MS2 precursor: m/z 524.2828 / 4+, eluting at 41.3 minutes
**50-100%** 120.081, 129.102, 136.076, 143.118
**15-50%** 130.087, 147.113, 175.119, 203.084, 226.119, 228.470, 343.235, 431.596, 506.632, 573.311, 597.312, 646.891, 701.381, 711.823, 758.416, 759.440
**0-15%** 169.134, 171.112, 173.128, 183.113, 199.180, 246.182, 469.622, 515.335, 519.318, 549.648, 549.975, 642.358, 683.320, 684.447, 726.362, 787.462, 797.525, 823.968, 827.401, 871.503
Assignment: MM(ox)SKPQTSGAYVLNKVPVK
Match confidence: tentative
Also possible: M(ox)MSKPQTSGAYVLNKVPVK (doubtful)
The site of the modification is ambiguous.
Protein: RNA-binding protein 27 (RBM27, Q9P2N5)
Location: 731-749
Observed mass: 2093.102 Da
Fragment ions (best match): 147.113 y1, 246.182 y2, 343.235 y3, 684.447 y6, 797.525 y7, 129.102 y1-H2O, 130.087 y1-NH3, 136.076 Y immonium

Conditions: Sample: Homo sapiens. Pull-down of endogenously NeonGreen-tagged DNA polymerase theta (Polθ) from nuclear extracts of HEK-293T knock-in cells to identify its binding partners, compared with the same beads incubated in extracts of untagged parental HEK cells. The study addresses how Polθ repairs DNA double-strand breaks in mitosis and interacts with homologous recombination proteins; three independent experiments were analysed. Conditions of this sample: strain: HEK-293T; material: nuclear extract; extract: mNeonGreen-Trap immunoprecipitation. The sample was digested using trypsin. The instrument was Orbitrap Exploris 480, and the fragmentation method was HCD.